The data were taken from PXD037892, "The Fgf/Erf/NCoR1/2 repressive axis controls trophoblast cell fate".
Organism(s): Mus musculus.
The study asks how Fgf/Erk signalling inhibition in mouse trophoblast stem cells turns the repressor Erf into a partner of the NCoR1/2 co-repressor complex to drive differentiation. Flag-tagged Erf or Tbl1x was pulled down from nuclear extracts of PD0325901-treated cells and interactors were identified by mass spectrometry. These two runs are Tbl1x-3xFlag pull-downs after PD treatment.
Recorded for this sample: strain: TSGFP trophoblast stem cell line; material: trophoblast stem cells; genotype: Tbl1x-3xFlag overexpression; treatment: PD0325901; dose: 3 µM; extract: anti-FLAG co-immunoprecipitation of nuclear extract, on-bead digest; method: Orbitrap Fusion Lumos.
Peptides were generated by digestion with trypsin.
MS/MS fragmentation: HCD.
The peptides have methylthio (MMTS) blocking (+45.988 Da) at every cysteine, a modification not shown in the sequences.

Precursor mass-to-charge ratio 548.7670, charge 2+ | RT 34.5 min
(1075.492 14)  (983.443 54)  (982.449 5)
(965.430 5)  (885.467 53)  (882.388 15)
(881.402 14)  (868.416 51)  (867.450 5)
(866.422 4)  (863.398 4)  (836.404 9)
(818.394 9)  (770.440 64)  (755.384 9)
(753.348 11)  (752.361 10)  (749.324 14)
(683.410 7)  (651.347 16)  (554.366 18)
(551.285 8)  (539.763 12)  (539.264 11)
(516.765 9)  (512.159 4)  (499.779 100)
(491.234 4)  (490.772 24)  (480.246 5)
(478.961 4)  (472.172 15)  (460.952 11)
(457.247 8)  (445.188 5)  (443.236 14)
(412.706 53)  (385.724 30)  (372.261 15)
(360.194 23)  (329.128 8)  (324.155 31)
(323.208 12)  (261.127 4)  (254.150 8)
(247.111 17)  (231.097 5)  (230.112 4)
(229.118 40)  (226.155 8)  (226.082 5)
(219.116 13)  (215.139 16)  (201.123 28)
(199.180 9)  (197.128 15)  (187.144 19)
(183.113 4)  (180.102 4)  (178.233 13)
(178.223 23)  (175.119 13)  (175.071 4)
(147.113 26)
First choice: IDSEIS[+79.9663]PKK
Assignment confidence: very strong
PTMs: phosphorylation on S6; Formula: C44H78N11O19P; Explained intensity: 51%; Bond coverage: 6 of 8; Protein: ESF1 homolog (Esf1, Q3V1V3); Residues: 151-159; Measured neutral mass: 1095.519 Da
Peak labels:
(1075.492 14) [?]  (983.443 54) [y8]  (982.449 5) [?]
(965.430 5) [y8-H2O]  (885.467 53) [y8-H3PO4]  (882.388 15) [?]
(881.402 14) [?]  (868.416 51) [y7]  (867.450 5) [?]
(866.422 4) [?]  (863.398 4) [?]  (836.404 9) [?]
(818.394 9) [?]  (770.440 64) [y7-H3PO4]  (755.384 9) [?]
(753.348 11) [?]  (752.361 10) [?]  (749.324 14) [?]
(683.410 7) [y6-H3PO4]  (651.347 16) [?]  (554.366 18) [y5-H3PO4]
(551.285 8) [?]  (539.763 12) [prec-H2O++]  (539.264 11) [y4]
(516.765 9) [?]  (512.159 4) [?]  (499.779 100) [prec-H3PO4++]
(491.234 4) [?]  (490.772 24) [?]  (480.246 5) [?]
(478.961 4) [?]  (472.172 15) [?]  (460.952 11) [?]
(457.247 8) [?]  (445.188 5) [b4]  (443.236 14) [y8-H3PO4++]
(412.706 53) [?]  (385.724 30) [y7-H3PO4++]  (372.261 15) [y3]
(360.194 23) [?]  (329.128 8) [?]  (324.155 31) [?]
(323.208 12) [?]  (261.127 4) [y4-H2O++]  (254.150 8) [?]
(247.111 17) [?]  (231.097 5) [?]  (230.112 4) [?]
(229.118 40) [b2]  (226.155 8) [int PK]  (226.082 5) [?]
(219.116 13) [?]  (215.139 16) [?]  (201.123 28) [a2]
(199.180 9) [?]  (197.128 15) [?]  (187.144 19) [?]
(183.113 4) [?]  (180.102 4) [?]  (178.233 13) [?]
(178.223 23) [?]  (175.119 13) [?]  (175.071 4) [?]
(147.113 26) [y1]